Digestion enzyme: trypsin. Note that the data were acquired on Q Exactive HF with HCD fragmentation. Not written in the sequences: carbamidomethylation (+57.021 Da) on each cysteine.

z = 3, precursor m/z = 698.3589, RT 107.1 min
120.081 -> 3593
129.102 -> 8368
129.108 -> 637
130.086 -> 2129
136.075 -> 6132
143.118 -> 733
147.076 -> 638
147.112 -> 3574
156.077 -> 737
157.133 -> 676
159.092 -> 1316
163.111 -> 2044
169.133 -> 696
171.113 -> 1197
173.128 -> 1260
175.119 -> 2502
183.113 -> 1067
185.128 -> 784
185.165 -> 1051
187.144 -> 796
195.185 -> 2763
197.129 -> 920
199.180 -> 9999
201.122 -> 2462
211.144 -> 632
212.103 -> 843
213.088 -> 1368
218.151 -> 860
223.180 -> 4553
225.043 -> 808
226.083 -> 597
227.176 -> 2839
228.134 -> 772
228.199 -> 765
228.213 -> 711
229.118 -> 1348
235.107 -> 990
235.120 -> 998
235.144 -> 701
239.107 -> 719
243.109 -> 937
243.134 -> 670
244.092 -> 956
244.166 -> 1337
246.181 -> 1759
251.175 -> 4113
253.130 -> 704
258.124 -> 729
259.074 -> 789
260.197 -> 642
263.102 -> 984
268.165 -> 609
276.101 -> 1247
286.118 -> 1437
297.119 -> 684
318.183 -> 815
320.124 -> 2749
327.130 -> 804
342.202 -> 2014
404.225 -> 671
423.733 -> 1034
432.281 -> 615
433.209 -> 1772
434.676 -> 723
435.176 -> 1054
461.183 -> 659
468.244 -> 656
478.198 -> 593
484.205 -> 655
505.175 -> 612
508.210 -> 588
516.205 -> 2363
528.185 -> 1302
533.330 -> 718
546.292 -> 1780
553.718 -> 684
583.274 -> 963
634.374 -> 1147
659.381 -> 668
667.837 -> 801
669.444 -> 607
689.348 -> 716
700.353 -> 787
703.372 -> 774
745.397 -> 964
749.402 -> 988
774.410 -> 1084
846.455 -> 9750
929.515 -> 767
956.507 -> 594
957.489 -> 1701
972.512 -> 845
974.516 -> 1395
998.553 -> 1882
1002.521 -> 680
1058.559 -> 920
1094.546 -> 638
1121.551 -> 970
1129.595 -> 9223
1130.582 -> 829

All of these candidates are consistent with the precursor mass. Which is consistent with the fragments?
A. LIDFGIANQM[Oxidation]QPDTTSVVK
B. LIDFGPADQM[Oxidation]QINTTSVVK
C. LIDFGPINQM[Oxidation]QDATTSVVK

It's A: LIDFGIANQM[Oxidation]QPDTTSVVK.

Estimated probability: 0.99
Labelled peaks: a_2 at 199.180; y_8 at 846.455; y_1-H2O at 129.102; F immonium at 120.081; y_1 at 147.112; b_2 at 227.176; int(DFG) at 320.124; y_1-NH3 at 130.086; b_3 at 342.202; b_5 at 546.292; int(IDFG) at 433.209; y_2 at 246.181; y_9-NH3 at 957.489; y_9 at 974.516; y_3 2+ at 173.128; y_6 at 634.374; y_8 2+ at 423.733; y_7 at 749.402; y_10 at 1121.551; b_9 at 972.512; int(FGI) at 318.183; y_5 at 533.330; b_6 at 659.381; int(ANQM[Oxidation]) at 461.183; y_4 at 432.281; y_9-H2O at 956.507